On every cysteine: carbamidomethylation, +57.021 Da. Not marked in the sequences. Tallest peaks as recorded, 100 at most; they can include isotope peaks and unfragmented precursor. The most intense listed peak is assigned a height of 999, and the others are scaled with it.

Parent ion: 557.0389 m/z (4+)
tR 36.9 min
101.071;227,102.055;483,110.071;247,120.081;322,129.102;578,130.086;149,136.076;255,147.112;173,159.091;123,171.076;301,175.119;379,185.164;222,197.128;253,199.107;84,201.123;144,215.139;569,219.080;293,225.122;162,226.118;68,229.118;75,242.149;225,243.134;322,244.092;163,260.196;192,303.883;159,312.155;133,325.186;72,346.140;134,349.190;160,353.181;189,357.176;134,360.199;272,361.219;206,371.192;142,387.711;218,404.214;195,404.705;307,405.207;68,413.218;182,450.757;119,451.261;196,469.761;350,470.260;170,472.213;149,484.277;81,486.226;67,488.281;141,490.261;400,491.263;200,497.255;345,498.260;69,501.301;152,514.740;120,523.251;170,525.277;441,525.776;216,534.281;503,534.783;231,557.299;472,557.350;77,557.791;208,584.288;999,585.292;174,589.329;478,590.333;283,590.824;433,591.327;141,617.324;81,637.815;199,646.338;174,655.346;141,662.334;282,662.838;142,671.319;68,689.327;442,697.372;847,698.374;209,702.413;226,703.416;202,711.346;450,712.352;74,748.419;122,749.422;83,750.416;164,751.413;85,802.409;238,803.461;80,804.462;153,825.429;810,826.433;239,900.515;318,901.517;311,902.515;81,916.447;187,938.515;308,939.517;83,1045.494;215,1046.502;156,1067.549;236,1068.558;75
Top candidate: KKMEGDLNEIEIQLSHANR (near certain)
PTMs: none | Precursor error: -0.2 ppm | Bonds covered: 14 of 18 | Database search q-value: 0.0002 | Neutral mass: 2224.126 Da
Ions assigned: [(101.071, "immonium Q"), (102.055, "immonium E"), (110.071, "immonium H"), (129.102, "b2++"), (130.086, "b3+++"), (175.119, "y1"), (201.123, "int(LS)"), (215.139, "int(EI-CO)"), (225.122, "int(EI-H2O)"), (229.118, "int(DL)"), (242.149, "int(IQ)"), (243.134, "int(EI)"), (244.092, "int(NE)"), (349.190, "y6++"), (353.181, "int(EIQ-H2O)"), (357.176, "int(LNE)"), (360.199, "y3"), (371.192, "int(EIQ)"), (404.214, "y7-H2O++"), (404.705, "y7-NH3++"), (405.207, "y7-NH3++ 13C"), (413.218, "y7++"), (469.761, "y8++"), (470.260, "int(LNEI)"), (484.277, "int(IEIQ)"), (497.255, "y4"), (498.260, "y4 13C"), (514.740, "b9-NH3++"), (523.251, "b9++"), (525.277, "y9-H2O++"), (525.776, "y9-H2O++ 13C"), (534.281, "y9++"), (534.783, "y9++ 13C"), (584.288, "y5"), (585.292, "y5 13C"), (590.824, "y10++"), (591.327, "y10++ 13C"), (655.346, "y11++"), (671.319, "b6-H2O"), (689.327, "b6"), (697.372, "y6"), (698.374, "y6 13C"), (802.409, "b7"), (825.429, "y7"), (826.433, "y7 13C"), (916.447, "b8"), (938.515, "y8"), (939.517, "y8 13C"), (1045.494, "b9"), (1046.502, "b9 13C"), (1067.549, "y9"), (1068.558, "y9 13C")]

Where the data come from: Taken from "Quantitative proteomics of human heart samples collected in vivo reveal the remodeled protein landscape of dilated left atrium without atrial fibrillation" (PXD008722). The sample under study is from Homo sapiens. Sample conditions: material: right atrium biopsy; clinical group: mitral valve regurgitation; fraction: 8. The peptides result from digestion with trypsin. Instrument used: Q Exactive. Fragmentation used: HCD.